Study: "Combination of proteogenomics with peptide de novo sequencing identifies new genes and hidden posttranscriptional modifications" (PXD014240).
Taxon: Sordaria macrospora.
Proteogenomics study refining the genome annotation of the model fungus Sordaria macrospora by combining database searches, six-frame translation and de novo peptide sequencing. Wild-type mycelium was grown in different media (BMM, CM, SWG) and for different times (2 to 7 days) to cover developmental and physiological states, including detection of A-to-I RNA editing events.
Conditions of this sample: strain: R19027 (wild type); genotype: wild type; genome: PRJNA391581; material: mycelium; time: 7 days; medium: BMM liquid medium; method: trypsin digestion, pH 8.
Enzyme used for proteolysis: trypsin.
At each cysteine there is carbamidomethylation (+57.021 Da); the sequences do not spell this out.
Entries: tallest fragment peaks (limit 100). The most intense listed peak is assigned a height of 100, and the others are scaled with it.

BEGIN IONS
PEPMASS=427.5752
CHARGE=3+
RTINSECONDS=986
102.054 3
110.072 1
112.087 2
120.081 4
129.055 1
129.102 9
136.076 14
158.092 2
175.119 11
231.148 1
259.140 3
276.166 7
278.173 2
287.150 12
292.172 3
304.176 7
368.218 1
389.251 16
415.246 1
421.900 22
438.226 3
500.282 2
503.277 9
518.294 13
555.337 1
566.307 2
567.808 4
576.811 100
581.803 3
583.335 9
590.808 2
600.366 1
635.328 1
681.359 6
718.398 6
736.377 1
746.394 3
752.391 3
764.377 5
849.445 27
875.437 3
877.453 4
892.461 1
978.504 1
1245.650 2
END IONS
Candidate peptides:
* KFRPAYELTR	0.99
PTMs: none
Elemental formula: C59H93N17O15
Monoisotopic mass: 1279.7037 Da
Matched intensity: 84%
Bonds covered: 9 of 9
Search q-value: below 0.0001
Source protein: FAD synthase (SMACR_04888, A0A8S8ZGE1)
Species: Sordaria macrospora
Observed mass: 1279.704 Da
Peak identities: 102.054 is imm(E), 112.087 is imm(R-NH3), 120.081 is imm(F), 136.076 is imm(Y), 158.092 is y(1)-NH3+, 175.119 is y(1)+, 259.140 is b(2)-NH3+, 276.166 is b(2)+, 292.172 is b(5)-NH3++, 304.176 is int. FR, 389.251 is y(3)+, 415.246 is b(3)-NH3+, 421.900 is prec-NH3+++, 438.226 is b(7)-NH3++, 500.282 is y(4)-H2O+, 503.277 is b(8)++, 518.294 is y(4)+, 567.808 is y(9)-H2O++, 576.811 is y(9)++, 583.335 is b(5)-NH3+, 600.366 is b(5)+, 681.359 is y(5)+, 746.394 is b(6)-NH3+, 752.391 is y(6)+, 849.445 is y(7)+, 875.437 is b(7)-NH3+, 892.461 is b(7)+